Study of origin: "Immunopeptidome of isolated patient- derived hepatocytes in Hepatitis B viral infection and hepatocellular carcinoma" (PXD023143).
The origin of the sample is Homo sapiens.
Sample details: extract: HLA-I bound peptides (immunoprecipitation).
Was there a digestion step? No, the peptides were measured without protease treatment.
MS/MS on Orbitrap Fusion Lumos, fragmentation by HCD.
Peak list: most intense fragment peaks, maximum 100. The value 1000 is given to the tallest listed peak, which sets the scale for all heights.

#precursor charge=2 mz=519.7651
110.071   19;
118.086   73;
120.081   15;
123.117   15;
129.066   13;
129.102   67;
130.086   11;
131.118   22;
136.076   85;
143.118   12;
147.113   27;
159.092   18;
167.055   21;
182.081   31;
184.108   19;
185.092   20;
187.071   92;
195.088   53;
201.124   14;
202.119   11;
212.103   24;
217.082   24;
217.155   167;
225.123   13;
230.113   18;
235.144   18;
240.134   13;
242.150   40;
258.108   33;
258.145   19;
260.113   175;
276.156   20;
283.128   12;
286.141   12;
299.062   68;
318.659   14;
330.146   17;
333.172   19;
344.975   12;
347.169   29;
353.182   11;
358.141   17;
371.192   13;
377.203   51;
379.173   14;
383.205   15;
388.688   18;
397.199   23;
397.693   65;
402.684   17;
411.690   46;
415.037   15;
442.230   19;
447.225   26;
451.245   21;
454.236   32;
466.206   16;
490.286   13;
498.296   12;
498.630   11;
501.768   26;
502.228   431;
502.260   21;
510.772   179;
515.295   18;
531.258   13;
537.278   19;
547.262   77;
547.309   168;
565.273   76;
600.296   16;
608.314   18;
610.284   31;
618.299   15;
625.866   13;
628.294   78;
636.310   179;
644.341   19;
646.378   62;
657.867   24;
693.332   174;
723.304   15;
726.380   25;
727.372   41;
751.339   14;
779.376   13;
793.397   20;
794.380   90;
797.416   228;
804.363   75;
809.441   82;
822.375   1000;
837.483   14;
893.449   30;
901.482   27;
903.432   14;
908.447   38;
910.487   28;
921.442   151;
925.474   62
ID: GHPSSVAGEVV
Confidence: 99%
Mods: none
Chemical formula: C44H71N13O16
Calculated mass: 1037.5142 Da
Precursor error: +1.4 ppm
Explained intensity: 48%
Backbone bonds with an ion: 8 of 10
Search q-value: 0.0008
Source protein: Carbamoyl-phosphate synthase [ammonia], mitochondrial (CPS1, P31327)
Location: 62-72
Organism: Homo sapiens
Precursor neutral mass: 1037.516 Da
Fragment matches:
imm H: 110.071
y1: 118.086
internal AG: 129.066
internal PS: 185.092
internal GE: 187.071
b2: 195.088
y2: 217.155
internal SVA-H2O: 240.134
internal AGE: 258.108
internal SVA: 258.145
internal GEV: 286.141
b7²⁺: 318.659
b8²⁺: 347.169
internal PSSV: 371.192
b4: 379.173
b9-H2O²⁺: 402.684
b9²⁺: 411.690
internal PSSVA: 442.230
b5: 466.206
a6: 537.278
b6-H2O: 547.262
b6: 565.273
a7: 608.314
b7-H2O: 618.299
b7: 636.310
b8: 693.332
a9: 794.380
b9-H2O: 804.363
b9: 822.375
a10: 893.449
b10-H2O: 903.432
b10: 921.442
Likely co-fragmented peptide: QTYVGITEK, charge 2, m/z 519.78; its peaks: y1 147.113, b2 230.113, y2 276.156, y3 377.203, y4 490.286, y5 547.309, y6 646.378, y7 809.441, y8 910.487